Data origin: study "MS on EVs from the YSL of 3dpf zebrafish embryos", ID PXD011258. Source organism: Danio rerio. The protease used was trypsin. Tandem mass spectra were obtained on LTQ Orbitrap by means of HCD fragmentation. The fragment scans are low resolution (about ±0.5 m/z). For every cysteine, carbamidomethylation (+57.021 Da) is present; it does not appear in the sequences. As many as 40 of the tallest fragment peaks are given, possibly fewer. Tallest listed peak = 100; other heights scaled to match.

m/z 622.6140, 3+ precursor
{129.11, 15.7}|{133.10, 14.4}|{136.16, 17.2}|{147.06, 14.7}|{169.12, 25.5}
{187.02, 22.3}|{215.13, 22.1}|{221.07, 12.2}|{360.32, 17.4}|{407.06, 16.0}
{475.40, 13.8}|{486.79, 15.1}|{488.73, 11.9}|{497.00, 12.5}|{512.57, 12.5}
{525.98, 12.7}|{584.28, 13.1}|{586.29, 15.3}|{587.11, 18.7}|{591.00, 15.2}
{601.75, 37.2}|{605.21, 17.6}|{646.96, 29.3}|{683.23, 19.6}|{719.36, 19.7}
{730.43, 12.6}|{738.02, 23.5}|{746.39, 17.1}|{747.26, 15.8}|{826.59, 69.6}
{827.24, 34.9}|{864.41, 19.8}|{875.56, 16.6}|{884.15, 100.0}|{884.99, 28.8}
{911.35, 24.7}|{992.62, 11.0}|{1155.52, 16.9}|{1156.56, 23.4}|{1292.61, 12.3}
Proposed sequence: VDCQAHYQTCQSAGIK, 0.99
Modified residues: only the fixed ones
Formula: C76H120N24O27S2
Theoretical neutral mass: 1864.8196 Da
Explained intensity: 49%
Observed mass: 1864.820 Da
Peak assignments:
{129.11, 15.7} <y1-H2O>|{133.10, 14.4} <?>|{136.16, 17.2} <Imm-Y>|{147.06, 14.7} <y1>|{169.12, 25.5} <?>
{187.02, 22.3} <a2>|{215.13, 22.1} <b2>|{221.07, 12.2} <?>|{360.32, 17.4} <?>|{407.06, 16.0} <?>
{475.40, 13.8} <y5>|{486.79, 15.1} <?>|{488.73, 11.9} <?>|{497.00, 12.5} <y9²⁺>|{512.57, 12.5} <?>
{525.98, 12.7} <?>|{584.28, 13.1} <?>|{586.29, 15.3} <y6-NH3>|{587.11, 18.7} <?>|{591.00, 15.2} <?>
{601.75, 37.2} <?>|{605.21, 17.6} <?>|{646.96, 29.3} <y11²⁺>|{683.23, 19.6} <a6>|{719.36, 19.7} <?>
{730.43, 12.6} <?>|{738.02, 23.5} <?>|{746.39, 17.1} <y13²⁺ or y7-NH3>|{747.26, 15.8} <?>|{826.59, 69.6} <y14²⁺>
{827.24, 34.9} <?>|{864.41, 19.8} <y8>|{875.56, 16.6} <?>|{884.15, 100.0} <y15²⁺>|{884.99, 28.8} <?>
{911.35, 24.7} <?>|{992.62, 11.0} <y9>|{1155.52, 16.9} <y10>|{1156.56, 23.4} <?>|{1292.61, 12.3} <y11>